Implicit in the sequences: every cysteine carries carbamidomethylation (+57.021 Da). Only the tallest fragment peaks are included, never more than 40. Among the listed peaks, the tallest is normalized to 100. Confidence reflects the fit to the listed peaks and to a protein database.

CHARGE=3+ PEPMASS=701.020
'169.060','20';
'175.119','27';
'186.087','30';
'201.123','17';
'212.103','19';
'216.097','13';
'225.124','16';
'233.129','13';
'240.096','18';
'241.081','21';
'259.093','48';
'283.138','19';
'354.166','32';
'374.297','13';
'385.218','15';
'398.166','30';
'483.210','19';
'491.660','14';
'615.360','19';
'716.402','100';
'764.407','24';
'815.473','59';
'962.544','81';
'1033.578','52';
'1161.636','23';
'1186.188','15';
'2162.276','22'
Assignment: ANPNADASAQQAFVTNVINR - 0.90
Formula: C88H141N29O31 | Explained intensity: 68% | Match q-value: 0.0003
Annotation:
ion	m/z
y1	175.119
y5	615.360
y6	716.402
y7	815.473
y8	962.544
y9	1033.578
y10	1161.636
b2	186.087
b3	283.138
y3-NH3	385.218
b2-NH3	169.060
internal VT	201.123
internal NP	212.103
internal TN	216.097
internal PNAD	398.166

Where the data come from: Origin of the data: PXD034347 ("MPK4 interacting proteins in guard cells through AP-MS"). Origin (species): Arabidopsis thaliana. Sample conditions: treatment: bait: anti-FLAG immunoprecipitation; extract: anti-FLAG immunoprecipitate. Proteolytic enzyme: trypsin. Instrument = Q Exactive; fragmentation = HCD.